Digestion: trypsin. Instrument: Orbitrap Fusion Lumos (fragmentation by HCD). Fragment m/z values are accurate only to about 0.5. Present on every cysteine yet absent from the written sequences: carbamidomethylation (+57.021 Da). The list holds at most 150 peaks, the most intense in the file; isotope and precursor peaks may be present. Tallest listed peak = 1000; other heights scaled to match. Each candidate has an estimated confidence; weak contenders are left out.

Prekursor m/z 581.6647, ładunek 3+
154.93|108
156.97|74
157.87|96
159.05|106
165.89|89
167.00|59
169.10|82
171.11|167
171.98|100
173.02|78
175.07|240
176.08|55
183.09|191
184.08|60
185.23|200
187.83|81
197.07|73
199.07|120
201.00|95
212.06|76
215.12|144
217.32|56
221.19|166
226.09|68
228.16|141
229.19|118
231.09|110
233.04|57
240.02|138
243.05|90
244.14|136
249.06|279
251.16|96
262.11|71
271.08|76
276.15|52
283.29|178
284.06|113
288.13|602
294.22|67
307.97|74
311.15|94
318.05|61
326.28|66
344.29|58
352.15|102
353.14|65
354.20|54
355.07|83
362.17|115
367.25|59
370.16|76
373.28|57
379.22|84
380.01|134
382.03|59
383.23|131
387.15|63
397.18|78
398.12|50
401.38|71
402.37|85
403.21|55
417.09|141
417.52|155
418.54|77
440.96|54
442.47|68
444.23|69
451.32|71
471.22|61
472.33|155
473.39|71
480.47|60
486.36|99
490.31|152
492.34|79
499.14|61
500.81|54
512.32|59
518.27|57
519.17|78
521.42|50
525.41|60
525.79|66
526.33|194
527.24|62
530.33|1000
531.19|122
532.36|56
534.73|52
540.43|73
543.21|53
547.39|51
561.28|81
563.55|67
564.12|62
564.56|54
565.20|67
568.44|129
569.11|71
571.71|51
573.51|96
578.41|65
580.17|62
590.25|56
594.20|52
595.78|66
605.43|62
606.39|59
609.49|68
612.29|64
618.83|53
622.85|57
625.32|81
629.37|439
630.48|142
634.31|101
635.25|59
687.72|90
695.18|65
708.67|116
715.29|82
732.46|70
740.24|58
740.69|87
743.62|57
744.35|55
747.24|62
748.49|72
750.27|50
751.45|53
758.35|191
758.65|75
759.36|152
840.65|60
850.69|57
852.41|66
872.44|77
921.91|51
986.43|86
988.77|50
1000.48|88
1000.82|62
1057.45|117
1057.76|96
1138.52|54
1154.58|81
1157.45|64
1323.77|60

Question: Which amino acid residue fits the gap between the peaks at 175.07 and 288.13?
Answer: The step is 113.06; leucine or isoleucine (L/I) has residue mass 113.08 and matches it.

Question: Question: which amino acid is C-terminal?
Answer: R = arginine.

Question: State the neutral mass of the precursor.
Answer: The value is 1741.972 Da, the product of (m/z − 1.00728) and 3.

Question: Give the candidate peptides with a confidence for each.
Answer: VKTFLPGAGNEVLELR
Confidence: 99%

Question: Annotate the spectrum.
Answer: [(530.33, "y4"), (288.13, "y2"), (629.37, "y5"), (175.07, "y1"), (758.35, "y6 or y14++"), (630.48, "y5 M+1"), (417.09, "y3"), (228.16, "b2"), (531.19, "y4 M+1"), (1057.45, "y10"), (634.31, "y12++"), (311.15, "b3-H2O"), (1000.48, "y9"), (625.32, "y12-H2O++"), (1154.58, "y11"), (872.44, "y7"), (612.29, "y5-NH3"), (512.32, "y4-H2O"), (500.81, "y9++")]

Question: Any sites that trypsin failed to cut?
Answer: No cut occurred after K2, so the count is 1.

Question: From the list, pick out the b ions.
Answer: b2.